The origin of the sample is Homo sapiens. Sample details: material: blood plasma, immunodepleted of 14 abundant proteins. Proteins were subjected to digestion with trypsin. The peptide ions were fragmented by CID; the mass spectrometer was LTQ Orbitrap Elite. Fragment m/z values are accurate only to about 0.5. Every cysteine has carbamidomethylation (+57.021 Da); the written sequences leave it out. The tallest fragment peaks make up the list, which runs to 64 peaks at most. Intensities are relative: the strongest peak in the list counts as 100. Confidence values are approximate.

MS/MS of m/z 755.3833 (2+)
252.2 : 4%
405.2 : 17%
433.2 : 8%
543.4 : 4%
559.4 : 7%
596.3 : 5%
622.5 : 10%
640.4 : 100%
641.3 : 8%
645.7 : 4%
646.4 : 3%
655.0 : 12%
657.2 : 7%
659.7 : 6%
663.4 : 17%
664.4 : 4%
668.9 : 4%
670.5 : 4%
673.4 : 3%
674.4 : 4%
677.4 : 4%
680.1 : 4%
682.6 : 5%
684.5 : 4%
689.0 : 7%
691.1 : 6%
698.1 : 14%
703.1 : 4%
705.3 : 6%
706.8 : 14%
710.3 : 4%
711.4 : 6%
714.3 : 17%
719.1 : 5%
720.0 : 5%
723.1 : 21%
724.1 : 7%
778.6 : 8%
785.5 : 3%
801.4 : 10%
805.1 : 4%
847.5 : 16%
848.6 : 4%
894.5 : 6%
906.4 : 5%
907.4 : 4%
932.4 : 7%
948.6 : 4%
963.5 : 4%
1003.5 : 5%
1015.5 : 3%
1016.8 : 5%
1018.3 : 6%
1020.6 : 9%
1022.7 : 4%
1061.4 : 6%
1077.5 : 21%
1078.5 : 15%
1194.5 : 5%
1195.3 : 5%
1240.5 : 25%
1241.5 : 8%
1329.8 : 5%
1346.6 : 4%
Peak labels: y6 663.4; y7 +D 778.6; y8 +Q 906.4; y9 +N 1020.6; y10 +G 1077.5; y11 +Y 1240.5; y12++ +I 677.4; b3 +RIY 433.2; b7 847.5; b8 +T 948.6; y6-NH3 646.4; y9-NH3 1003.5; b2-H2O 252.2; b6-H2O 714.3; b12-NH3 1346.6; a3 405.2; y6 13C 664.4; b7 13C 848.6; y8 13C 907.4; y10 13C 1078.5; y11 13C 1241.5
Peptide candidates:
* RIYGNQDTSSQLK: 90%
Modified residues: none
Calculated monoisotopic mass: 1508.7583 Da
Precursor error: -4.2 ppm
Intensity explained: 36%
Bond coverage: 8 of 12
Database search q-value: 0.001
Precursor neutral mass: 1508.752 Da
Termini: one end was not made by the enzyme
Residues the ladder does not order: S9-K13